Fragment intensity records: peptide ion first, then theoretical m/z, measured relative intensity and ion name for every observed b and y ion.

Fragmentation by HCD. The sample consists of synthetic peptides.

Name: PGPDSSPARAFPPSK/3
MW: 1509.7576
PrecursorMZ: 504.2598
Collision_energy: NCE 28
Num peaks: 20
147.113 14 y1+
155.081 20 b2+
234.145 2 y2+
331.198 6 y3+
367.161 8 b4+
428.250 24 y4+
433.212 2 b9++
468.730 4 b10++
485.777 7 y9++
529.293 7 y10++
542.265 19 b11++
572.809 35 y11++
590.791 7 b12++
630.323 30 y12++
639.317 1 b13++
678.849 60 y13++
682.833 6 b14++
707.360 100 y14++
970.547 6 y9+
1083.522 4 b11+

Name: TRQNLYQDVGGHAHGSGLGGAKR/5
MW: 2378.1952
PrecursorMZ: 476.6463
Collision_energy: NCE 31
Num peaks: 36
175.119 31 y1+
216.140 6 y4++
244.651 12 y5++
250.632 6 b4++
258.156 5 b2+
301.193 7 y6++
303.214 5 y2+
307.174 8 b5++
329.703 4 y7++
383.207 8 y12+++
386.215 8 b3+
401.730 7 y9++
421.222 47 y14+++
431.272 7 y4+
454.245 16 y15+++
470.260 17 y10++
480.904 4 b13+++
488.294 58 y5+
492.587 17 y16+++
500.258 89 b4+
505.778 15 y11++
535.273 6 y17+++
574.308 10 y12++
601.378 5 y6+
602.818 12 y13++
613.342 100 b5+
631.329 85 y14++
658.399 16 y7+
680.863 14 y15++
738.377 25 y16++
745.432 12 y8+
776.405 25 b6+
802.453 30 y9+
939.512 23 y10+
1010.549 6 y11+
1019.490 7 b8+

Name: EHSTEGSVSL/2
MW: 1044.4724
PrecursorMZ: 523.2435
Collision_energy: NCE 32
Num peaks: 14
110.071 3 immonium H
132.102 44 y1+
219.134 100 y2+
267.109 25 b2+
318.202 1 y3+
354.141 10 b3+
364.646 3 b7++
455.188 5 b4+
457.696 2 b9++
584.231 11 b5+
641.253 13 b6+
728.285 43 b7+
827.353 18 b8+
914.385 8 b9+

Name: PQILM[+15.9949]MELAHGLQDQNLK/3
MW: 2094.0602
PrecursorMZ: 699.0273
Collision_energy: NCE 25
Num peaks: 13
147.113 5 y1+
226.119 53 b2+
339.203 19 b3+
502.298 7 y4+
526.778 9 y9++
590.796 8 b10++
797.392 9 b14++
822.398 20 y14++
878.940 50 y15++
915.489 16 y8+
918.443 4 b16++
935.482 100 y16++
999.511 20 y17++

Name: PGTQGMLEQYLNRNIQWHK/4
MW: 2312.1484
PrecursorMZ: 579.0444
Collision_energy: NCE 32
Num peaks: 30
147.113 12 y1+
155.081 4 b2+
256.129 8 b3+
284.172 24 y2+
356.200 4 y5++
384.188 20 b4+
403.560 2 y9+++
441.209 49 b5+
457.914 5 y10+++
470.251 14 y3+
491.272 5 y7++
500.600 2 y11+++
543.615 2 y12+++
548.294 31 y8++
572.250 81 b6+
581.309 5 y13+++
598.310 10 y4+
604.836 56 y9++
685.334 38 b7+
686.368 100 y10++
711.394 2 y5+
720.365 3 y17+++
750.397 80 y11++
801.888 4 b14++
814.376 18 b8+
814.918 52 y12++
825.437 4 y6+
871.460 25 y13++
942.435 8 b9+
965.491 4 y15++

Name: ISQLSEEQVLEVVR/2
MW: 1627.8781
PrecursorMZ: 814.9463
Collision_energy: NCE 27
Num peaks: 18
175.119 24 y1+
201.123 29 b2+
274.187 17 y2+
329.182 38 b3+
373.256 23 y3+
442.266 30 b4+
502.298 29 y4+
615.382 31 y5+
658.341 15 b6+
714.451 18 y6+
714.888 25 y12++
787.383 13 b7+
842.509 34 y7+
971.552 38 y8+
1014.510 14 b9+
1100.595 47 y9+
1187.627 100 y10+
1300.711 40 y11+

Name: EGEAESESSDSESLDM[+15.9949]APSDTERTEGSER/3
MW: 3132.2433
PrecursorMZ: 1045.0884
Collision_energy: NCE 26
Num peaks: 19
187.071 11 b2+
387.151 9 b4+
448.215 7 y4+
532.752 11 y9++
603.226 20 b6+
682.308 66 y12++
717.826 26 y13++
791.344 35 y14++
819.300 7 b8+
848.858 25 y15++
905.400 24 y16++
948.916 24 y17++
1013.437 20 y18++
1056.953 29 y19++
1064.497 8 y9+
1114.466 26 y20++
1157.982 61 y21++
1201.498 10 y22++
1266.020 100 y23++

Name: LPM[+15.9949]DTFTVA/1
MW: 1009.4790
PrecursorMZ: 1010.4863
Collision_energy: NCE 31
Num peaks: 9
189.123 6 y2+
211.144 48 b2+
358.180 21 b3+
473.206 93 b4+
574.254 100 b5+
721.323 56 b6+
822.370 37 b7+
897.402 38 y8+
921.439 20 b8+

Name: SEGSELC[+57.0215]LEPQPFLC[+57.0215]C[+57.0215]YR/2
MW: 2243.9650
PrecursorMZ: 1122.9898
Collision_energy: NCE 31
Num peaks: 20
175.119 4 y1+
217.082 8 b2+
274.103 4 b3+
338.182 3 y2+
361.135 1 b4+
490.178 7 b5+
498.213 9 y3+
603.262 7 b6+
658.244 15 y4+
763.293 4 b7+
771.328 9 y5+
876.377 4 b8+
918.396 4 y6+
1005.419 4 b9+
1015.449 39 y7+
1143.507 3 y8+
1240.560 100 y9+
1369.603 22 y10+
1482.687 11 y11+
1642.717 8 y12+

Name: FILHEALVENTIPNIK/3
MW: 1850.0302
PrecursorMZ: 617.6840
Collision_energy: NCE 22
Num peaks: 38
147.113 3 y1+
236.150 1 y4++
260.197 2 y2+
261.160 4 b2+
292.692 1 y5++
343.216 1 y6++
356.195 1 b6++
374.240 2 y3+
374.244 2 b3+
400.237 6 y7++
412.737 6 b7++
462.271 12 b8++
464.759 8 y8++
471.293 100 y4+
511.303 2 b4+
514.293 4 y9++
526.792 14 b9++
570.835 1 y10++
583.814 8 b10++
584.377 26 y5+
634.338 26 b11++
640.345 2 b5+
685.424 21 y6+
690.880 1 b12++
711.382 9 b6+
739.404 1 y13++
739.406 1 b13++
795.946 2 y14++
799.467 28 y7+
824.466 38 b7+
852.970 1 b15++
923.535 28 b8+
928.510 14 y8+
1027.578 1 y9+
1052.578 10 b9+
1166.620 2 b10+
1267.668 2 b11+
1380.752 1 b12+

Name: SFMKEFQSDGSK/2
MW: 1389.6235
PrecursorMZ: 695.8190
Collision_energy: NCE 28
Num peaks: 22
147.113 20 y1+
234.145 9 y2+
235.108 70 b2+
291.166 49 y3+
366.148 11 b3+
406.193 9 y4+
493.225 28 y5+
493.226 28 b8++
494.243 8 b4+
513.249 44 y9++
578.769 81 y10++
621.284 17 y6+
623.286 25 b5+
652.303 14 y11++
768.352 56 y7+
770.354 10 b6+
897.395 100 y8+
898.413 40 b7+
985.445 1 b8+
1025.490 63 y9+
1100.472 19 b9+
1156.530 43 y10+